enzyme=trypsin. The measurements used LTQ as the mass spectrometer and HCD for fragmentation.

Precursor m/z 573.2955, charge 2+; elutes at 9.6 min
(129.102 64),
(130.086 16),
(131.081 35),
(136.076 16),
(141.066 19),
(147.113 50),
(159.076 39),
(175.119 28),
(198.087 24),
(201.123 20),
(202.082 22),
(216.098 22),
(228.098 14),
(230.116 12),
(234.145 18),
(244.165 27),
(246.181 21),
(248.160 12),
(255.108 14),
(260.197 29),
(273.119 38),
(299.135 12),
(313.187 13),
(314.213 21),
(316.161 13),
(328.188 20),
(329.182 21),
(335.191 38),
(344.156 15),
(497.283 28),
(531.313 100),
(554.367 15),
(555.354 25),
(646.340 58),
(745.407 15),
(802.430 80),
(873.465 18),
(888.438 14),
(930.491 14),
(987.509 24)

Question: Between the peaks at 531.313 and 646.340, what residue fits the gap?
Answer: The distance between the peaks is 115.027, which fits the residue mass of aspartate (D), 115.027.

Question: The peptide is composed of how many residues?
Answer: 13 residues in total.

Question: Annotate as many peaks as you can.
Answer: {"531.313": "y5", "802.430": "y8", "129.102": "y1-H2O", "646.340": "y6", "147.113": "y1", "159.076": "b2", "273.119": "b4", "335.191": "y3", "131.081": "a2", "987.509": "y11", "198.087": "b3-H2O", "202.082": "internal SGG", "216.098": "b3", "201.123": "internal VT", "141.066": "b2-H2O", "873.465": "y9", "234.145": "y2", "130.086": "y1-NH3", "745.407": "y7", "344.156": "b5", "255.108": "b4-H2O", "930.491": "y10", "316.161": "a5"}

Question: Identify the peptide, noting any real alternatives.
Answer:
- ASGGAGVDPVTSK - very strong

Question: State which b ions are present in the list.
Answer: b2, b3, b4 and b5.

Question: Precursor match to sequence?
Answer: Taking 573.2935 as the calculated m/z, the error equals +3.5 ppm.